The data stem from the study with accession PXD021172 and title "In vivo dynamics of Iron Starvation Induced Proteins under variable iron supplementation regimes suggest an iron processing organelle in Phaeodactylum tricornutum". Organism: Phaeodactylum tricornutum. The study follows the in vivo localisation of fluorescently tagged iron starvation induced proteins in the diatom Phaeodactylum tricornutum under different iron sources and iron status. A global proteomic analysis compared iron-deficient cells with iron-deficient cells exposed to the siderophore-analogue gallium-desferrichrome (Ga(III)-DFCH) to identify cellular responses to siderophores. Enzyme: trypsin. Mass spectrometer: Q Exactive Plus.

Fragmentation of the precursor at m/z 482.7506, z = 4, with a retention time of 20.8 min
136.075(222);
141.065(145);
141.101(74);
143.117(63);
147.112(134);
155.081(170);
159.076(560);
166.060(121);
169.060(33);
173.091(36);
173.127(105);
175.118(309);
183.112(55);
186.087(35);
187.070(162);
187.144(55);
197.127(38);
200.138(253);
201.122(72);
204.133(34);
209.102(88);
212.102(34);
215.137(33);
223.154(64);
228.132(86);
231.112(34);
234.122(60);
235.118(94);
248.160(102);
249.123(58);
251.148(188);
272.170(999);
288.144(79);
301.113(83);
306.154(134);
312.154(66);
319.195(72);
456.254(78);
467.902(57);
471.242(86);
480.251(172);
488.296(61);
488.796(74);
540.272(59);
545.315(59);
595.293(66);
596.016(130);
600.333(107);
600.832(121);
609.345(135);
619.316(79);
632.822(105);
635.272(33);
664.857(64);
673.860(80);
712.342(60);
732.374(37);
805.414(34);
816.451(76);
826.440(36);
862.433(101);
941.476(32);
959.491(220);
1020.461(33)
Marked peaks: [(147.112, "y1"), (248.160, "y2"), (319.195, "y3"), (456.254, "y4"), (619.316, "y5"), (805.414, "y7"), (862.433, "y8"), (959.491, "y9"), (480.251, "y9^2+"), (632.822, "y12^2+"), (467.902, "y13^3+"), (187.070, "b2"), (301.113, "b3"), (941.476, "y9-H2O"), (471.242, "y9-H2O^2+"), (540.272, "y10-NH3^2+"), (169.060, "b2-H2O"), (159.076, "a2"), (306.154, "int. HPA"), (136.075, "Imm-Y")]
Likeliest peptide: DANILHPAHPGSVYHATK - 99%
Calculated monoisotopic mass: 1926.9700 Da
Intensity explained: 35%
Backbone bonds with an ion: 12 of 17
Neutral mass: 1926.973 Da
Order taken from the database: D1-A2, P7-H9, S12-V13